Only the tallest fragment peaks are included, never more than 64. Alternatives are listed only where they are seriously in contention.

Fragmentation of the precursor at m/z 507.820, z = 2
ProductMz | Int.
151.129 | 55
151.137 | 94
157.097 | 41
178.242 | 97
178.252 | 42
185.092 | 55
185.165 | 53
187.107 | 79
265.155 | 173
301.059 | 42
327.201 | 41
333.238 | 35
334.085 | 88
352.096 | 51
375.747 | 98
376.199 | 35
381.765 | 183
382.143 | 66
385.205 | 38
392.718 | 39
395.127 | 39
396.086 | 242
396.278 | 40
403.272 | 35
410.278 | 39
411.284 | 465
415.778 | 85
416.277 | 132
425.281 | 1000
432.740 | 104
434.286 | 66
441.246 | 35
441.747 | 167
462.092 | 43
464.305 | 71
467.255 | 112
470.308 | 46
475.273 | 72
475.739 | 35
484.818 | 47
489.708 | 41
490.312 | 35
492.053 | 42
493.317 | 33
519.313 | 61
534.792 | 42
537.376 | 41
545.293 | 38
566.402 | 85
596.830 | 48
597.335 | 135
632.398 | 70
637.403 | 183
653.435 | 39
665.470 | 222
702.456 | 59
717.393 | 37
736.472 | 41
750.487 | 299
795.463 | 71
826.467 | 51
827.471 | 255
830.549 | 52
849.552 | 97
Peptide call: SPKKPVIVF - 99%
Modifications: none
Theoretical neutral mass: 1013.6274 Da
Matched intensity: 37%
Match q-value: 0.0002
Source protein: U5 small nuclear ribonucleoprotein 200 kDa helicase (SNRNP200, O75643)
Taxon: Homo sapiens
Observed mass: 1013.625 Da
Order taken from the database: K4-V6
Fragment assignments:
425.281	b8^2+
750.487	b7
637.403	b6
265.155	y2
416.277	b8-H2O^2+
375.747	b7^2+
849.552	b8
415.778	y7^2+
464.305	y8^2+
702.456	y6
185.092	b2
830.549	y7
157.097	a2

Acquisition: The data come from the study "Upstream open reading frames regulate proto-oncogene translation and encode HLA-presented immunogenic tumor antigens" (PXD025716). This one is from Homo sapiens. The sample: material: CD34-enriched hematopoietic progenitor cells from mobilized blood; clinical group: benign (no hematological malignancy); extract: HLA class I peptides (W6/32 immunoaffinity); method: nano-LC-MS/MS, Orbitrap Fusion Lumos, CID, positive. The peptides went into the measurement without being digested by a protease. Fragmentation mode: CID.